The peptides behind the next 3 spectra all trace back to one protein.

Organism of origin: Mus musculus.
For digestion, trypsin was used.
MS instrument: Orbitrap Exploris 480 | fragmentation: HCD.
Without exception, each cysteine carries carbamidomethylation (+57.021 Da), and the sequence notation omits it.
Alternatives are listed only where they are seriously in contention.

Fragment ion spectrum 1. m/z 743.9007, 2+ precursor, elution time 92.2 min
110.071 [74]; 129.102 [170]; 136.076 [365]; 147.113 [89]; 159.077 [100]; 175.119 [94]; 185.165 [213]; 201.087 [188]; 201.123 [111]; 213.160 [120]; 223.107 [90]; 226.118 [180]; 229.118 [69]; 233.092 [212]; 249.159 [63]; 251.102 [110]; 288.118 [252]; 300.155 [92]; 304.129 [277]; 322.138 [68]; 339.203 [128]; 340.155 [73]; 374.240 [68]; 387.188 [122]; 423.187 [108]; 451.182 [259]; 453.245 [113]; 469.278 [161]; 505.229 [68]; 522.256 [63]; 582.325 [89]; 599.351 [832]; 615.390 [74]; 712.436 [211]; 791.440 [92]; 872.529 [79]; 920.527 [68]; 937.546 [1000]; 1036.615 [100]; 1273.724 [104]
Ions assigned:
y1 +K	147.113
y3 +NL	374.240
y5 +PQ	599.351
y6 +L	712.436
y8 +PQ	937.546
y8(2+)	469.278
y9 +V	1036.615
b2 +YS	251.102
b3 +A	322.138
b4 +E	451.182
y1-H2O	129.102
y5-NH3	582.325
y8-NH3	920.527
b2-H2O	233.092
b3-H2O	304.129
a2	223.107
a4	423.187
internal SA	159.077
internal AE	201.087
internal EV-CO	201.123
internal PQ	226.118
internal EV	229.118
internal SAE	288.118
internal AEV	300.155
internal PQL	339.203
internal SAEV	387.188
internal LPQN	453.245
imm(Y)	136.076
Best match: YSAEVPQLPQNLK (almost certain, 99%)

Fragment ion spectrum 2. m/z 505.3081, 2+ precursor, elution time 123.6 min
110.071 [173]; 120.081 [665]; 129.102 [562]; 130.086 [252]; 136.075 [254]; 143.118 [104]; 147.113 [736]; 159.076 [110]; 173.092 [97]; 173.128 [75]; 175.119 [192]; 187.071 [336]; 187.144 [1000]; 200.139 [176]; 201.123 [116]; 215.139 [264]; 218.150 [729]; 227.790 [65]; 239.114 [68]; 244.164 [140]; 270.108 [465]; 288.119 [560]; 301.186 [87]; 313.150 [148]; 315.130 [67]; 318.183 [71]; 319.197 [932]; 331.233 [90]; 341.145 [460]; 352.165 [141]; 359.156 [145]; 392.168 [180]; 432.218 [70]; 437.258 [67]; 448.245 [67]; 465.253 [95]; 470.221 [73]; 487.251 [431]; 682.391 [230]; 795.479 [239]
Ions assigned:
y1 +K	147.113
y2 +A	218.150
y3 +L	331.233
y6 +GFF	682.391
y7 +I	795.479
b2 +TL	215.139
y1-H2O	129.102
y1-NH3	130.086
y2-H2O	200.139
y2-NH3	201.123
a2	187.144
internal IGF	318.183
internal GFF	352.165
internal IGFF	465.253
imm(F)	120.081
Best match: TLIGFFLAK (almost certain, 99%)

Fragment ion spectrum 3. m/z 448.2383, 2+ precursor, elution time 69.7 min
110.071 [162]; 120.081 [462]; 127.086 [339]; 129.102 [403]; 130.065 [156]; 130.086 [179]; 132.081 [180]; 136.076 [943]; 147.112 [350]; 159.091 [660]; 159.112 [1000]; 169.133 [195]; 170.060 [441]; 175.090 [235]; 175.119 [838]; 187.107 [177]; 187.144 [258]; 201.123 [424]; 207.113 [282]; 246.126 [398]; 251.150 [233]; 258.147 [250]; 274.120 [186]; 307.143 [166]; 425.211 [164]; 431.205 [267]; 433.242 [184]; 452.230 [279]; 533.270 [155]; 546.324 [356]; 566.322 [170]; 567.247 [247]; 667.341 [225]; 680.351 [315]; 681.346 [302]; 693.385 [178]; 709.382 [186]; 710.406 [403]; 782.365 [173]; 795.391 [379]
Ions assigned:
y1 +K	147.112
y5	433.242
y6 +I	546.324
y7 +F	693.385
y1-H2O	129.102
y1-NH3	130.086
y2-NH3	187.107
y3-NH3	258.147
a2	175.090
imm(F)	120.081
Best match: AMFIASAGK (highly likely, 95%)

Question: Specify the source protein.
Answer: DNA polymerase alpha catalytic subunit (Pola1, P33609).

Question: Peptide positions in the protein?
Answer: AMFIASAGK (142-150), YSAEVPQLPQNLK (461-473), TLIGFFLAK (621-629).

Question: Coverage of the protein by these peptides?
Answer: 31 of 1465 amino acid residues (2%).